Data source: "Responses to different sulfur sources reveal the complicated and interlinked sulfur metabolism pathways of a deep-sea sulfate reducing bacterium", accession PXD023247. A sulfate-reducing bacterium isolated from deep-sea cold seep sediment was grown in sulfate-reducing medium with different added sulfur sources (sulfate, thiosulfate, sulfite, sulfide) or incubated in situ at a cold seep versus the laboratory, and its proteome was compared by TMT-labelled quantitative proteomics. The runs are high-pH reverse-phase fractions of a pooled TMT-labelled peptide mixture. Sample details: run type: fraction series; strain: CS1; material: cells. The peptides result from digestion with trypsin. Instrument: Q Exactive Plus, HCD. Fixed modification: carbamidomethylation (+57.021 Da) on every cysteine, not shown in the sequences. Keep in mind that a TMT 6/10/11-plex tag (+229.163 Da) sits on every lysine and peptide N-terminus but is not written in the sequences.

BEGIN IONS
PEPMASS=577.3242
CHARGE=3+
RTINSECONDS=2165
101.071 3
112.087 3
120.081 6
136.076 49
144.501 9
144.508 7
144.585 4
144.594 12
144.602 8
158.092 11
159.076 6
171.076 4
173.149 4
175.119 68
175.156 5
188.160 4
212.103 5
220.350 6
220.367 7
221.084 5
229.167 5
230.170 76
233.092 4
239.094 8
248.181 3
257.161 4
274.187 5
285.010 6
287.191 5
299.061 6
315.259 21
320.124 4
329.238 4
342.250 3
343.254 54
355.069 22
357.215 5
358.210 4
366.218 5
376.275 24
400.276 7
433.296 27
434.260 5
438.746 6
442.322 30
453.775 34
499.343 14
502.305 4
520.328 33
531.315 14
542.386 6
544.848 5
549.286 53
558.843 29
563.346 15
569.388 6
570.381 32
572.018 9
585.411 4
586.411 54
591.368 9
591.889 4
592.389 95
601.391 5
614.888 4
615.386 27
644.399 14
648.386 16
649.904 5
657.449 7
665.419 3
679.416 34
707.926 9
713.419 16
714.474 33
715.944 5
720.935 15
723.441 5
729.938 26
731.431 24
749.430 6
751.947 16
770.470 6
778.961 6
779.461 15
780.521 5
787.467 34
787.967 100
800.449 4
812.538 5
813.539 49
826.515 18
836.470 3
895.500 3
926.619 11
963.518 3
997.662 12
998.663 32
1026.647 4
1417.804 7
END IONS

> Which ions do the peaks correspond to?
376.28: y1 +K
433.30: y2 +G
520.33: y3 +S
591.37: y4 +A
648.39: y5 +G
749.43: y6 +T
836.47: y7 +S
329.24: b1 +V
400.28: b2 +A
531.32: b3 +M
644.40: b4 +L
731.43: b5 +S
366.22: y6-H2O²⁺
713.42: b5-H2O
963.52: b7-H2O
136.08: immonium Y
230.17: intact tag

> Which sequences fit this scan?
VAMLSYSTGASGK (very strong, 99%)

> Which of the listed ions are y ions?
y1, y2, y3, y4, y5, y6 and y7.